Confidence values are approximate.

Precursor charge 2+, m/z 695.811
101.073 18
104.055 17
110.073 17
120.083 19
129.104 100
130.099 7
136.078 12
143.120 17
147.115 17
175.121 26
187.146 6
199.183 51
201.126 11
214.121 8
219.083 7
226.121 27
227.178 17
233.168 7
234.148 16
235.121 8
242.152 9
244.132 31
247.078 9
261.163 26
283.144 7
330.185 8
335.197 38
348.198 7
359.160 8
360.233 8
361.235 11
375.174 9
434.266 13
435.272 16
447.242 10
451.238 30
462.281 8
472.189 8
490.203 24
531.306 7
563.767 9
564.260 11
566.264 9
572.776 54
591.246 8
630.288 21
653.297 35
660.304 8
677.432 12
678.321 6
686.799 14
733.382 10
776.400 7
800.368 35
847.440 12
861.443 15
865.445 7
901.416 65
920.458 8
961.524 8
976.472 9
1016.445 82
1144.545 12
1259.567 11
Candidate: MDKDTFSDFER, probability 0.99
Monoisotopic mass: 1389.5871 Da
Bonds covered: 9 of 10
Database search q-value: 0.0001
Measured neutral mass: 1389.607 Da
Stretches of unproven order: F9-E10
Annotation:
- 104.055: M immonium
- 120.083: F immonium
- 175.121: y1+
- 219.083: a2+
- 244.132: int DK
- 247.078: b2+
- 359.160: int DKD
- 375.174: b3+
- 451.238: y3+
- 472.189: b4-H2O+
- 490.203: b4+
- 563.767: y9-H2O++
- 564.260: y9-NH3++
- 566.264: y4+
- 572.776: y9++
- 591.246: b5+
- 630.288: y10++
- 653.297: y5+
- 686.799: precursor-H2O++
- 800.368: y6+
- 901.416: y7+
- 1016.445: y8+
- 1144.545: y9+
- 1259.567: y10+

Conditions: Conditions of this sample: material: bacterial cells; medium: meat simulation medium; time: exponential growth phase. Protein cleavage by trypsin. Instrument: Q Exactive HF-X; fragmentation: HCD.